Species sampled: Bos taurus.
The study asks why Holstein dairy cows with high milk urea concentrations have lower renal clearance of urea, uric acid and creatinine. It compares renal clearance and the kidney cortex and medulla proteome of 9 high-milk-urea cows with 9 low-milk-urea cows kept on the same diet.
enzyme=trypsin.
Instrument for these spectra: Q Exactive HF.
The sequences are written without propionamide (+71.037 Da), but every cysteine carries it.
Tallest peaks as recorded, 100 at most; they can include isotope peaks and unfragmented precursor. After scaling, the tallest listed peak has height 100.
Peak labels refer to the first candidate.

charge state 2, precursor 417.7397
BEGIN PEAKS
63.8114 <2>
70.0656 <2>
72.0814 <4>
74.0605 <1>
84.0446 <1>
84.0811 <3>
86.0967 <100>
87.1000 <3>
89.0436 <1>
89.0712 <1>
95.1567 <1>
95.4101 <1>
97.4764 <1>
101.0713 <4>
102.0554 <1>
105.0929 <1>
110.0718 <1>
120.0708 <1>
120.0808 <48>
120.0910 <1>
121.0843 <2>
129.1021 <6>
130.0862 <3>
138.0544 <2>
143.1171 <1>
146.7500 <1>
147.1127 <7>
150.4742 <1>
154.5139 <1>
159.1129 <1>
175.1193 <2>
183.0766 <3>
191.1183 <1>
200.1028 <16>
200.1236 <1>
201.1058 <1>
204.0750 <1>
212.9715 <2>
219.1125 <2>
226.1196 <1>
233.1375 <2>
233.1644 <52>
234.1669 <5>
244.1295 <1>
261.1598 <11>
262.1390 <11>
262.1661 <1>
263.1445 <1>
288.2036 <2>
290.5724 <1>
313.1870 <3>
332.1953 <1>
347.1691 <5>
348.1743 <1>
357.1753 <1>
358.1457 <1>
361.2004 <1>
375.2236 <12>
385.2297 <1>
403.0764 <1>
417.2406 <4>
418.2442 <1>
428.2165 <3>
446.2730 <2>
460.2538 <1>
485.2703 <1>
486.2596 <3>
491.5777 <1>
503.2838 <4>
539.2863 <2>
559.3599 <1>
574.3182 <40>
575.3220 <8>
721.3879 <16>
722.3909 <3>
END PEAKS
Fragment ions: 147.11 y1, 262.14 y2, 375.22 y3, 503.28 y4, 574.32 y5, 721.39 y6, 361.20 y6(2+), 261.16 b2, 332.20 b3, 460.25 b4, 129.10 y1-18, 130.09 y1-17, 244.13 y2-18, 485.27 y4-18, 486.26 y4-17, 233.16 a2, 191.12 int. FA-28, 200.10 int. AQ, 219.11 int. FA, 313.19 int. AQL, 347.17 int. FAQ, 357.18 int. QLD, 428.22 int. AQLD, 84.04 Q-17 immonium, 84.08 K-17 immonium, 86.10 L/I immonium, 101.07 Q immonium, 120.08 F immonium, 87.10 L/I immonium+i, 121.08 F immonium+i, 201.11 int. AQ+i, 234.17 a2+i, 262.17 b2+i, 263.14 y2+i, 348.17 int. FAQ+i, 575.32 y5+i, 722.39 y6+i
Candidates, best first: {"LFAQLDK": "99%"}
Mods: none
Formula: C39H63N9O11
Monoisotopic mass: 833.4647 Da
Precursor error: +0.2 ppm
Intensity explained: 88%
Bonds covered: 6 of 6
From protein: Lambda-crystallin homolog (CRYL1, Q8SPX7)